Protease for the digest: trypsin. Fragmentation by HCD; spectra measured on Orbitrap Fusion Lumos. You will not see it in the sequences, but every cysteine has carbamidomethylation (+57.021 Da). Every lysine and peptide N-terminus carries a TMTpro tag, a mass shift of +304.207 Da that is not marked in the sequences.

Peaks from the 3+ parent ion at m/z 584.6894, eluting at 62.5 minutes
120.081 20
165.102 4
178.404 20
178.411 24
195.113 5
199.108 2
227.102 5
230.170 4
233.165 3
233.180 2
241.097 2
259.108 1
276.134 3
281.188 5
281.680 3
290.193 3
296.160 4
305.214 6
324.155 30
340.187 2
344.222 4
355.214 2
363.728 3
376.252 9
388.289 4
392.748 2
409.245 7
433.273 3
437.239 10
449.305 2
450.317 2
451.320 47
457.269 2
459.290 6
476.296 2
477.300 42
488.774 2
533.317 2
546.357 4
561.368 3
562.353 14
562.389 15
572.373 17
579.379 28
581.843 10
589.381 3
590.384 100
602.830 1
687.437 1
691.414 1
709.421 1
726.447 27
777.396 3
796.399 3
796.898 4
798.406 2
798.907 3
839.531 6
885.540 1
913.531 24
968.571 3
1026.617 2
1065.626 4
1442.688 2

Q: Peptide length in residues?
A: A total of 10 residues.

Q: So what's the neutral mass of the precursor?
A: 1751.046 Da; that is (m/z − 1.00728) times 3.

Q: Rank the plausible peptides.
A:
1. ATIPPEIFQK (99%)

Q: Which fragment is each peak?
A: 451.320: y1, 579.379: y2, 290.193: y2(2+), 726.447: y3, 363.728: y3(2+), 839.531: y4, 968.571: y5, 1065.626: y6, 533.317: y6(2+), 581.843: y7(2+), 376.252: b1, 477.300: b2, 590.384: b3, 687.437: b4, 913.531: b6, 1026.617: b7, 561.368: y2-18, 562.353: y2-17, 281.680: y2-17(2+), 709.421: y3-17, 355.214: y3-17(2+), 459.290: b2-18, 572.373: b3-18, 449.305: a2, 562.389: a3, 885.540: a6, 195.113: internal PP, 199.108: internal PE-28, 227.102: internal PE, 276.134: internal FQ, 324.155: internal PPE, 340.187: internal PEI, 409.245: internal TIPP, 437.239: internal IPPE, 120.081: immonium F, 305.214: tag ion

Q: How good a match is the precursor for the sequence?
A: The error is -0.8 ppm relative to the theoretical m/z of 584.6899.

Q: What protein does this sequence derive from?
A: Arf-GAP with SH3 domain, ANK repeat and PH domain-containing protein 1 (ASAP1, Q9ULH1), residues 914 to 923.